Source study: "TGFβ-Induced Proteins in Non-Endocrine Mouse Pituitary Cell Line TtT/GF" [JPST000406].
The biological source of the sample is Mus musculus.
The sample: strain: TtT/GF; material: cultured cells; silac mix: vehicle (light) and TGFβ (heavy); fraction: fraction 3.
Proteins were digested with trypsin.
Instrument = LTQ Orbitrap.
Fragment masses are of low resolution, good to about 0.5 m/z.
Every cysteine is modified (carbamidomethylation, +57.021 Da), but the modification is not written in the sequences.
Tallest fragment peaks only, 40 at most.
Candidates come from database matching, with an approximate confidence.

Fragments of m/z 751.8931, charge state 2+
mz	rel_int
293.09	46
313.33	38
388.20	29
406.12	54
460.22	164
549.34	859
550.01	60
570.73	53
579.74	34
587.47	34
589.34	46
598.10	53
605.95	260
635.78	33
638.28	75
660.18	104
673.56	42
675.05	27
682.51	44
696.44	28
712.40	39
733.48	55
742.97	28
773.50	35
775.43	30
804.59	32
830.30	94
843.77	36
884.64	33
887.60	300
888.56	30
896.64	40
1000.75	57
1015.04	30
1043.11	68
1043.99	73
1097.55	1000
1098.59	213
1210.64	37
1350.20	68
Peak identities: 1097.55 is y10, 549.34 is y10^2, 887.60 is y8, 605.95 is y11^2, 1098.59 is y10 isotope, 460.22 is y3, 660.18 is y5, 830.30 is y7, 406.12 is b3, 589.34 is y4, 293.09 is b2, 896.64 is b9-18, 712.40 is b7-18, 313.33 is y2, 1210.64 is y11, 773.50 is y6, 888.56 is y8 isotope, 388.20 is b3-18, 742.97 is prec-18^2
Assignment: EYLPIGGLAEFCK[Label:13C(6)] (confidence 90%)
Chemical formula: C63[13C]6H105N15O20S | Precursor error: +8.9 ppm | Matched intensity: 78% | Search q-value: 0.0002 | From protein: Aspartate aminotransferase, mitochondrial (Got2, P05202) | Organism: Mus musculus | Order not shown by the fragments: E1-Y2, P4-I5, C12-K13